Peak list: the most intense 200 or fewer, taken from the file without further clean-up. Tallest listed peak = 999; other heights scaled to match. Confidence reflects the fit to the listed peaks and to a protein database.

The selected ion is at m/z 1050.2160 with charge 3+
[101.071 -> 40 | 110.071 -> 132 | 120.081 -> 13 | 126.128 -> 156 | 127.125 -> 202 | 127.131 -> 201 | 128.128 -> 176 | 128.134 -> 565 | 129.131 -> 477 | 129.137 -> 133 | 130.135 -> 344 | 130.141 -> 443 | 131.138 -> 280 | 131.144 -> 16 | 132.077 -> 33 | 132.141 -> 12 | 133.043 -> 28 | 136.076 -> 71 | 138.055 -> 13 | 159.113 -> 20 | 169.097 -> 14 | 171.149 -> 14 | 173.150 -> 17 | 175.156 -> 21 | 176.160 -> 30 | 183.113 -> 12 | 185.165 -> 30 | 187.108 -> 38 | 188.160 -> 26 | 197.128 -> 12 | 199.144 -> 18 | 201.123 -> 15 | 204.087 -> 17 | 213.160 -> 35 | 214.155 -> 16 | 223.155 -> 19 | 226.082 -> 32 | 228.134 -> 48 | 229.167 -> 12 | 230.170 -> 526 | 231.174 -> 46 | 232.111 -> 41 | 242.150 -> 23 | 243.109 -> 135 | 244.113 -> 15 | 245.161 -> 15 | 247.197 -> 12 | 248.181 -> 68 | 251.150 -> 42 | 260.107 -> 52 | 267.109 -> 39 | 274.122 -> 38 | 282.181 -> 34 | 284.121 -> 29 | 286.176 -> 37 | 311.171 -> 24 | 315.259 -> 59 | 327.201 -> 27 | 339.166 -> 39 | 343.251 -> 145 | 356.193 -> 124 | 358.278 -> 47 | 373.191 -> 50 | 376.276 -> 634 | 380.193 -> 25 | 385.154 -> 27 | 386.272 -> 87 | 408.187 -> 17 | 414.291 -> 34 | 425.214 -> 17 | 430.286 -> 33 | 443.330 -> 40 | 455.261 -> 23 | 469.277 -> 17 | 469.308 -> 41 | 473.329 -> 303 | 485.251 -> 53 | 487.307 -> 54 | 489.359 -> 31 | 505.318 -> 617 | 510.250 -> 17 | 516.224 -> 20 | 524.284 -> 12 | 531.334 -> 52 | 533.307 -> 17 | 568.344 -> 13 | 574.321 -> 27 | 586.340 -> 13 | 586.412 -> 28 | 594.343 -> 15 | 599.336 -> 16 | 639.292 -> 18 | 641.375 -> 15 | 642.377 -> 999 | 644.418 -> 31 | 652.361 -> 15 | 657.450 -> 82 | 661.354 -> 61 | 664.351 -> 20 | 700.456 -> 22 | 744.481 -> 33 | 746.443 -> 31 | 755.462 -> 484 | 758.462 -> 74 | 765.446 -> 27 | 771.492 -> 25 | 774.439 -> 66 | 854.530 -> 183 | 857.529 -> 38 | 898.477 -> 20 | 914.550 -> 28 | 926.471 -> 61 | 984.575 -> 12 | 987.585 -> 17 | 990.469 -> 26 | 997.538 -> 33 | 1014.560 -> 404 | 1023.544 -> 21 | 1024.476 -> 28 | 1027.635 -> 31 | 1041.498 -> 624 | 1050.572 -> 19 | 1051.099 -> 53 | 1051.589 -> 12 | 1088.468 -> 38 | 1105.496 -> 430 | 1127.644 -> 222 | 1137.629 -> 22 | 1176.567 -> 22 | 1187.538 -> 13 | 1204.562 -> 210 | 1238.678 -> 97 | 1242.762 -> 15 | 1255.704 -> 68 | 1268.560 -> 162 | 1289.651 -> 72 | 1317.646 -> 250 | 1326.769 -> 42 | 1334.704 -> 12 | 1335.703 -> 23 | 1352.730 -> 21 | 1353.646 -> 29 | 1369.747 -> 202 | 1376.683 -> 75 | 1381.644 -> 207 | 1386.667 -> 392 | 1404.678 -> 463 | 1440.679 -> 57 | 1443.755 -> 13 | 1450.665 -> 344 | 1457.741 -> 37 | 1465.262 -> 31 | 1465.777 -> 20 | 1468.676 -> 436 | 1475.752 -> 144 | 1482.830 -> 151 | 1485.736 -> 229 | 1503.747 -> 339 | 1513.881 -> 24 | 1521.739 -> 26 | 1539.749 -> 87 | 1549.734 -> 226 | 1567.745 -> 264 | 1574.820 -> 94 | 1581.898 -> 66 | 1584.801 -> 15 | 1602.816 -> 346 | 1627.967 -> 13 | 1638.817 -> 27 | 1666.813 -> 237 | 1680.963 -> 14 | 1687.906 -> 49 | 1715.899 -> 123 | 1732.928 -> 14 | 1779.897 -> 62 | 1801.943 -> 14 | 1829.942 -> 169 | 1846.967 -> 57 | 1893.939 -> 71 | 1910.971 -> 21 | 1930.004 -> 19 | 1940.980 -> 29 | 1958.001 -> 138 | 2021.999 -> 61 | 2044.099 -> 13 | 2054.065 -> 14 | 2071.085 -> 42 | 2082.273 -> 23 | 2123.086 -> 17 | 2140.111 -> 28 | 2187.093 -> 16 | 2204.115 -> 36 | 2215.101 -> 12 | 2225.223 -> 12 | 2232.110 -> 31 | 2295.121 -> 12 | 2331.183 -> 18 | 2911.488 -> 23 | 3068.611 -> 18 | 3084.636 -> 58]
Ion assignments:
- 376.276: y1 +K[TMT6plex]
- 505.318: y2 +E
- 642.377: y3 +H
- 755.462: y4 +L
- 854.530: y5 +V
- 1014.560: y6 +C[Carbamidomethyl]
- 1127.644: y7 +L
- 1255.704: y8 +Q
- 1369.747: y9 +N
- 1482.830: y10 +L
- 1581.898: y11 +V
- 1680.963: y12 +V
- 386.272: b1 +[TMT6plex]-R
- 533.307: b2 +M[Oxidation]
- 990.469: b6
- 1105.496: b7 +D
- 1268.560: b8 +Y
- 1381.644: b9 +L
- 1468.676: b10 +S
- 1567.745: b11 +V
- 1666.813: b12 +V
- 1779.897: b13 +L
- 1893.939: b14 +N
- 2021.999: b15 +Q
- 2295.121: b17 +LC[Carbamidomethyl]
- 487.307: y2-H2O
- 997.538: y6-NH3
- 1238.678: y8-NH3
- 1352.730: y9-NH3
- 469.308: b2-CH4SO
- 926.471: b6-CH4SO
- 1041.498: b7-CH4SO
- 1088.468: b7-NH3
- 1204.562: b8-CH4SO
- 1317.646: b9-CH4SO
- 1404.678: b10-CH4SO
- 1450.665: b10-H2O
- 1503.747: b11-CH4SO
- 1549.734: b11-H2O
- 1602.816: b12-CH4SO
- 1715.899: b13-CH4SO
- 1829.942: b14-CH4SO
- 1958.001: b15-CH4SO
- 2071.085: b16-CH4SO
- 358.278: a1
- 1353.646: a9
- 1440.679: a10
- 1539.749: a11
- 1638.817: a12
- 1574.820: parent 2+
- 159.113: int. SV-CO
- 169.097: int. SV-H2O
- 171.149: int. VV-CO
- 183.113: int. LS-H2O
- 185.165: int. VL-CO
- 187.108: int. SV
- 199.144: int. VV
- 201.123: int. LS
- 213.160: int. VL
- 214.155: int. QL-CO
- 223.155: int. LH-CO
- 228.134: int. LN
- 232.111: int. C[Carbamidomethyl]V-CO
- 242.150: int. QL
- 243.109: int. NQ
- 251.150: int. LH
- 260.107: int. C[Carbamidomethyl]V
- 267.109: int. HE
- 274.122: int. LC[Carbamidomethyl]
- 286.176: int. SVV
- 327.201: int. VLN
- 356.193: int. LNQ
- 373.191: int. LC[Carbamidomethyl]V
- 380.193: int. LHE
- 455.261: int. VLNQ
- 469.277: int. LNQL
- 510.250: int. C[Carbamidomethyl]VLH
- 516.224: int. NQLC[Carbamidomethyl]
- 101.071: immonium Q
- 110.071: immonium H
- 133.043: immonium C(cam)
- 136.076: immonium Y
- 230.170: intact tag
- 126.128: reporter ion
- 127.125: reporter ion
- 127.131: reporter ion
- 128.128: reporter ion
- 128.134: reporter ion
- 129.131: reporter ion
- 129.137: reporter ion
- 130.135: reporter ion
- 130.141: reporter ion
- 131.138: reporter ion
- 131.144: reporter ion
- 132.141: reporter ion 13C
- 231.174: intact tag 13C
- 244.113: int. NQ 13C
Ranking:
  [TMT6plex]-RM[Oxidation]PC[Carbamidomethyl]AEDYLSVVLNQLC[Carbamidomethyl]VLHEK[TMT6plex] (confidence 98%)
Molecular formula: C131[13C]8H228N34[15N]2O40S3
Monoisotopic mass: 3147.6285 Da
Precursor mass error: -0.7 ppm
Share of listed intensity explained: 79%
Bonds covered: 18 of 21
Organism: Homo sapiens

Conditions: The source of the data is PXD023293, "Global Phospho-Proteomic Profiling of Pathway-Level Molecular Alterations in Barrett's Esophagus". The sample was prepared from Homo sapiens. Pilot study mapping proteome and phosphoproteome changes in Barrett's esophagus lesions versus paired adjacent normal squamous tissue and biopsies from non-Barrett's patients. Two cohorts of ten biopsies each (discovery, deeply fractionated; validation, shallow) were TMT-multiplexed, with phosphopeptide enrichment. Sample conditions: material: esophageal biopsy; multiplexed: Barrett's esophagus, paired adjacent normal and non-Barrett's control biopsies. The proteins underwent trypsin digestion. Acquired on Q Exactive HF-X. Fragment m/z values are singly charged equivalents where a charge could be assigned, and as recorded otherwise.